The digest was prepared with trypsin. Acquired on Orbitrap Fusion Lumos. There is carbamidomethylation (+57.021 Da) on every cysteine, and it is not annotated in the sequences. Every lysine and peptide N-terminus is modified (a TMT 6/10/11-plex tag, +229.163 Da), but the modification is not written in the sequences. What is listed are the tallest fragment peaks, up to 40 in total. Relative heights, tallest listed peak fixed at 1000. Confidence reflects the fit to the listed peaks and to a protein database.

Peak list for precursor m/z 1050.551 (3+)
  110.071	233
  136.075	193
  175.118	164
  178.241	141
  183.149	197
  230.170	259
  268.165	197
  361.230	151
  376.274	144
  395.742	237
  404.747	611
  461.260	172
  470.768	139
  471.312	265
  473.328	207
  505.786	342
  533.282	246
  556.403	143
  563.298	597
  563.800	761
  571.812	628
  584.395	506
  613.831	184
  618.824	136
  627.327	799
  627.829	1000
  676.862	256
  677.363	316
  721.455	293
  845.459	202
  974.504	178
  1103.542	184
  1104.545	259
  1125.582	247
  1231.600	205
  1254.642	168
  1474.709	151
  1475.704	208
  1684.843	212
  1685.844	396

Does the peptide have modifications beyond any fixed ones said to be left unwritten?
No, there is none to report.

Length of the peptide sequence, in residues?
A total of 25 residues.

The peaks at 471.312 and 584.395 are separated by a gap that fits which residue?
It works out to 113.083, which fits leucine or isoleucine (L/I) (residue mass 113.084).

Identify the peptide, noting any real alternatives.
LQIHSMADQVLPLGWQEEQAITWAR
Conf.: high

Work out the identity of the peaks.
175.118 [y1]; 533.282 [y4]; 845.459 [y7]; 974.504 [y8]; 1103.542 [y9]; 1231.600 [y10]; 1474.709 [y12]; 1684.843 [y14]; 471.312 [b2]; 584.395 [b3]; 721.455 [b4]; 361.230 [b4(2+)]; 404.747 [b5(2+)]; 505.786 [b7(2+)]; 1125.582 [b8]; 563.298 [b8(2+)]; 627.327 [b9(2+)]; 676.862 [b10(2+)]; 395.742 [b5-H2O(2+)]; 461.260 [b6-H2O(2+)]; 556.403 [a3]; 268.165 [PLG internal]; 110.071 [imm. H]; 230.170 [cleaved tag]; 563.800 [b8(2+) M+1]; 627.829 [b9(2+) M+1]; 677.363 [b10(2+) M+1]; 1475.704 [y12 M+1]; 1685.844 [y14 M+1]